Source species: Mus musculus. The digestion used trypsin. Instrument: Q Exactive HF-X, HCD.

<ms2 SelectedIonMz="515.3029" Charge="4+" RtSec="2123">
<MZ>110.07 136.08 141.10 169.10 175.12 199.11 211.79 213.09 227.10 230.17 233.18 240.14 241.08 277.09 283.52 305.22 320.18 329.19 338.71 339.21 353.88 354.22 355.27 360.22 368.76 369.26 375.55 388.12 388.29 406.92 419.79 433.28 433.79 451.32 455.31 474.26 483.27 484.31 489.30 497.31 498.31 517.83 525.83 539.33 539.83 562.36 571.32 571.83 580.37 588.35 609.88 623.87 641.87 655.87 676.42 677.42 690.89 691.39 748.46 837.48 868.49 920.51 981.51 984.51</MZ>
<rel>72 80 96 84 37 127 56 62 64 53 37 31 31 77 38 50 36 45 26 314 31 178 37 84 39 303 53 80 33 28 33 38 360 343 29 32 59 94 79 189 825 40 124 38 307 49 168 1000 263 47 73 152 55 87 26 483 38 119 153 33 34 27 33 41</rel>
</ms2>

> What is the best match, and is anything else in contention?
[+304.2071]-K[+304.2071]EEM[+15.9949]PAAPEK[+304.2071]
Chance of being right: 0.99

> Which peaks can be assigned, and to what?
- 571.83: b4++
- 498.31: b3++
- 677.42: y3
- 433.79: b2++
- 451.32: y1
- 339.21: y3++
- 369.26: b1++
- 580.37: y2
- 748.46: y4
- 199.11: int PE-CO
- 691.39: b7++
- 141.10: int PA-CO
- 655.87: b6++
- 169.10: int PA
- 489.30: b3-H2O++
- 277.09: int EM[+15.9949]
- 227.10: int PE
- 305.22: intact tag
- 562.36: y2-H2O
- 240.14: int PAA

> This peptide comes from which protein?
Neurofilament heavy polypeptide (Nefh, P19246), residues 1011 to 1020.

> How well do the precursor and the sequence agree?
A theoretical m/z of 515.2985 puts the error at +8.6 ppm.